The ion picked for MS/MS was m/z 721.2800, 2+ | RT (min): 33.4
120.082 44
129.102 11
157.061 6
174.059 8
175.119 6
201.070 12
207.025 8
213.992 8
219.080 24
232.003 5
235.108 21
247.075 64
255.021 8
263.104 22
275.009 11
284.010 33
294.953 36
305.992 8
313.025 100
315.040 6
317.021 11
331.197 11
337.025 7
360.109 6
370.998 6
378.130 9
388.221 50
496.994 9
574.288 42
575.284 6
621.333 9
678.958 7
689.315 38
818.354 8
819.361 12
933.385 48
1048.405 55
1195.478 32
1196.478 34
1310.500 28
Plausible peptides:
- MDFDDEDGEGPSK (confident)
Modified residues: none | Calculated monoisotopic mass: 1440.5351 Da | Intensity explained: 62% | Backbone bonds with an ion: 9 of 12 | Protein match: Aryl hydrocarbon receptor nuclear translocator 2 (ARNT2, Q9HBZ2) | Position in protein: 50-62 | Organism: Homo sapiens | Neutral mass: 1440.545 Da
Labelled peaks: 331.197: y3 +PSK, 388.221: y4 +G, 574.288: y6 +GE, 689.315: y7 +D, 818.354: y8 +E, 933.385: y9 +D, 1048.405: y10 +D, 1195.478: y11 +F, 1310.500: y12 +D, 247.075: b2 +MD, 129.102: y1-H2O, 219.080: a2, 235.108: internal DF-CO, 263.104: internal DF, 378.130: internal DFD, 120.082: imm. F, 1196.478: y11 13C

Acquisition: The material is from Homo sapiens. Fragmented using HCD.